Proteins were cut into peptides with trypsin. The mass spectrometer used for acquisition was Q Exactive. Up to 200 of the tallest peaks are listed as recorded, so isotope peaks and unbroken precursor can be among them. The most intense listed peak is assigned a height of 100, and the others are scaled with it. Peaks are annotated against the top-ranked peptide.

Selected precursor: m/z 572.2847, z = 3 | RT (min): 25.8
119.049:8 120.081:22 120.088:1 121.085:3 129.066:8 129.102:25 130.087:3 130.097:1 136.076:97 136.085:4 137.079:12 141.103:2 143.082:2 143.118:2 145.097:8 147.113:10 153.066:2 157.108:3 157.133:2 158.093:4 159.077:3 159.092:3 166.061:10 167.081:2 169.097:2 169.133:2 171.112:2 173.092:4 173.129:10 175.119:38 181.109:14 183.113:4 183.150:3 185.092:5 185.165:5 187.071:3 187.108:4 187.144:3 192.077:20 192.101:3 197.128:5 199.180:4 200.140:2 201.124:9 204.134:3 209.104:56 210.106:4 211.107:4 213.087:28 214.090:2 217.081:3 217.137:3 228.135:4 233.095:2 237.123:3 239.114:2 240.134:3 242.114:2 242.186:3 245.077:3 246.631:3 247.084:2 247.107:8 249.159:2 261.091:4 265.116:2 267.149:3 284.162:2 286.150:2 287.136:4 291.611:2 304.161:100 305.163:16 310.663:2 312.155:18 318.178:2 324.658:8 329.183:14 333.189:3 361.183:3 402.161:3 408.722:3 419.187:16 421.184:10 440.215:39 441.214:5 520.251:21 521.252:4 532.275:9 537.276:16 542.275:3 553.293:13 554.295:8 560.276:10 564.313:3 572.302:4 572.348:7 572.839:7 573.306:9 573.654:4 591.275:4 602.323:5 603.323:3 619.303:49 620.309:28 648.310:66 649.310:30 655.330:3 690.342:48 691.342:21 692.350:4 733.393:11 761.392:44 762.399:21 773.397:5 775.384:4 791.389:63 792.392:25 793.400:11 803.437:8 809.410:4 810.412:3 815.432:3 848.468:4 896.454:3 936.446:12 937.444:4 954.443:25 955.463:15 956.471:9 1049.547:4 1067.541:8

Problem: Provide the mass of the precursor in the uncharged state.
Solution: 1713.832 Da, obtained as 3 × (m/z − 1.00728).

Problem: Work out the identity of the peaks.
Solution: 136.076 = imm Y, 137.079 = imm Y 13C, 145.097 = int. TA-CO, 157.108 = y1-H2O, 158.093 = y1-NH3, 159.077 = int. AS, 173.092 = int. TA, 173.129 = int. SI-CO, 175.119 = y1, 181.109 = a2, 183.113 = int. SI-H2O, 185.092 = int. PD-CO, 200.140 = int. VQ-CO, 201.124 = int. SI, 209.104 = b2, 210.106 = b2 13C, 213.087 = int. PD, 214.090 = int. PD 13C, 217.081 = int. DE-CO, 228.135 = int. VQ, 237.123 = int. YT-CO, 245.077 = int. DE, 247.107 = int. YT-H2O, 265.116 = int. YT, 286.150 = y2-H2O, 287.136 = y2-NH3, 304.161 = y2, 305.163 = y2 13C, 312.155 = int. PDV, 324.658 = b6^2, 402.161 = y3-NH3, 419.187 = y3, 421.184 = b4, 440.215 = int. PDVQ, 441.214 = int. PDVQ 13C, 520.251 = b5, 521.252 = b5 13C, 532.275 = y4, 619.303 = y5, 620.309 = y5 13C, 648.310 = b6, 649.310 = b6 13C, 690.342 = y6, 691.342 = y6 13C, 692.350 = y6 13C2, 761.392 = b7, 762.399 = b7 13C, 791.389 = y7, 792.392 = y7 13C, 793.400 = y7 13C2, 936.446 = y8-H2O, 937.444 = y8-H2O 13C, 954.443 = y8, 1067.541 = y9

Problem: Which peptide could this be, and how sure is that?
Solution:
1. AHPDVQIYTASIDER (firm, 99%)

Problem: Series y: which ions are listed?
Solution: y1, y2, y3, y4, y5, y6, y7, y8 and y9.